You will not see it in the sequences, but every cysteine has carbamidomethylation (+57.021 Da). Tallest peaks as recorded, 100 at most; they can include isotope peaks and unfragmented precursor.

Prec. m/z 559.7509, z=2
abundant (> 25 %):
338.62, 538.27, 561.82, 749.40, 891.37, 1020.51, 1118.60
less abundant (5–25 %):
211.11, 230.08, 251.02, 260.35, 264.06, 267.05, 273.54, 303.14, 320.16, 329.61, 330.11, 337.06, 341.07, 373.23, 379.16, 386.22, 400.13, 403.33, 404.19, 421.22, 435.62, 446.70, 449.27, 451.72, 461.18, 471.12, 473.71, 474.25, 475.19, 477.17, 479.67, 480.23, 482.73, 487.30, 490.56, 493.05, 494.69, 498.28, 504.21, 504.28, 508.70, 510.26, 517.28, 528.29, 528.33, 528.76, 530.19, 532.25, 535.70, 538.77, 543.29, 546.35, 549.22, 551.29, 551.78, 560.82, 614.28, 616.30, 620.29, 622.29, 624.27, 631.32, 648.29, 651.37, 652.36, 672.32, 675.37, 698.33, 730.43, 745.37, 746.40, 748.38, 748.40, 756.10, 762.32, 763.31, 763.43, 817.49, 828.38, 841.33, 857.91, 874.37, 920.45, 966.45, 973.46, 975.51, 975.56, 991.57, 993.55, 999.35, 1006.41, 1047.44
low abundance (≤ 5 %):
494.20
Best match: LNEGGYYM[Oxidation]R [high, 90%]
PTMs: oxidation on M8
Formula: C48H71N13O16S
Error: +0.9 ppm
Share of listed intensity explained: 12%
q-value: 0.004
Species: Caulobacter vibrioides
Observed mass: 1117.487 Da
Order not shown by the fragments: L1-N2, Y6-R9
Fragment matches:
m/z 648.29: y4
m/z 762.32: y6
m/z 891.37: y7
m/z 698.33: y6-CH4SO
m/z 494.20: y8-H2O++
m/z 494.69: y8-NH3++
m/z 211.11: b2-NH3

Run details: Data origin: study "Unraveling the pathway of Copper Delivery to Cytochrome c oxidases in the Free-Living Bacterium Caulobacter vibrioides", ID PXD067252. Organism: Caulobacter vibrioides NA1000. The digestion used trypsin. Spectrometer: timsTOF Pro.